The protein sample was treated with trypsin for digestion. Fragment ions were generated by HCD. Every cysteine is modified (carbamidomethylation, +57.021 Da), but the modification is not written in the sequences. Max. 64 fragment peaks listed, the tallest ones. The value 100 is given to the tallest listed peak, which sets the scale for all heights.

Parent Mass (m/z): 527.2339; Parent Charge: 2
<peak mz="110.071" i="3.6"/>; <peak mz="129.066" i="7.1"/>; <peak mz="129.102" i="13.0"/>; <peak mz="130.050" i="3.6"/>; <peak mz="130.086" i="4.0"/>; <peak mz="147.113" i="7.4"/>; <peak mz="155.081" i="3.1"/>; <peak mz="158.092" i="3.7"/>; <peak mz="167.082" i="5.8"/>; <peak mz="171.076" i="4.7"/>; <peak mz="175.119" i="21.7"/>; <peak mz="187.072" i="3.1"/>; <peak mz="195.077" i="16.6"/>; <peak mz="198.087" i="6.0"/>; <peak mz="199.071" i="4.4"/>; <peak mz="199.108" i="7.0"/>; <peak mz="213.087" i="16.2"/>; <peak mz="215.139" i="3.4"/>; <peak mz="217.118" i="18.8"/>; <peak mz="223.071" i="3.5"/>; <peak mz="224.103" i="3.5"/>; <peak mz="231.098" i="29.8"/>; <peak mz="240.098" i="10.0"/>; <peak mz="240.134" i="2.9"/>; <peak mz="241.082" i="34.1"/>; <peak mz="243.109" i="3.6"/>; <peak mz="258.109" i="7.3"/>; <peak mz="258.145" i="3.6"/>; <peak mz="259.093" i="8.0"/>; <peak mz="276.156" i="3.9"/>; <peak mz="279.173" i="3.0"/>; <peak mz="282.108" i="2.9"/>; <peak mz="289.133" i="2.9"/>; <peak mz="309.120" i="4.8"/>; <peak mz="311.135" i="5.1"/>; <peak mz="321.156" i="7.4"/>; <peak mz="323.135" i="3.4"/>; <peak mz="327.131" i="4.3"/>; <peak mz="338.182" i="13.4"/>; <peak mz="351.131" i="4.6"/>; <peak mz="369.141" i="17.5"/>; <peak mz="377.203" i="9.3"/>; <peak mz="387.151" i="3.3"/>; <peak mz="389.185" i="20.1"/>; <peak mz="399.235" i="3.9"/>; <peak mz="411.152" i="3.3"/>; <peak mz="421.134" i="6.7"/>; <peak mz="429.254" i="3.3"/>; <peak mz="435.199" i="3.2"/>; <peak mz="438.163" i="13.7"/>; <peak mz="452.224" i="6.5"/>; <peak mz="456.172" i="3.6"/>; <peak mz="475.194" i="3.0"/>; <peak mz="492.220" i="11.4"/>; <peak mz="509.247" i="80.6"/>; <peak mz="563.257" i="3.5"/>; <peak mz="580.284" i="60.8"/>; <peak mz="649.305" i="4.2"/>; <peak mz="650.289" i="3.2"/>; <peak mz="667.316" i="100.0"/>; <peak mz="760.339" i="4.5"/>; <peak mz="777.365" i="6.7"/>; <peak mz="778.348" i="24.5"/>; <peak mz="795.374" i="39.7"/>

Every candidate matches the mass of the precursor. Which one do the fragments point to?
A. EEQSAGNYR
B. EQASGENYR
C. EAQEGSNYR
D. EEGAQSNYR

A fits best. Matched b and y ions stand at 9 for A, 4 for B, 3 for C and 7 for D.

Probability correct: 99%
Explained peaks: 175.12 y1, 338.18 y2, 452.22 y3, 509.25 y4, 580.28 y5, 667.32 y6, 795.37 y7, 259.09 b2, 387.15 b3, 158.09 y1-NH3, 321.16 y2-NH3, 435.20 y3-NH3, 492.22 y4-NH3, 563.26 y5-NH3, 649.31 y6-H2O, 650.29 y6-NH3, 777.37 y7-H2O, 778.35 y7-NH3, 389.19 y7-H2O++, 241.08 b2-H2O, 369.14 b3-H2O, 456.17 b4-H2O, 231.10 a2, 129.07 internal-AG, 240.10 internal-EQ-H2O, 243.11 internal-AGN, 258.11 internal-EQ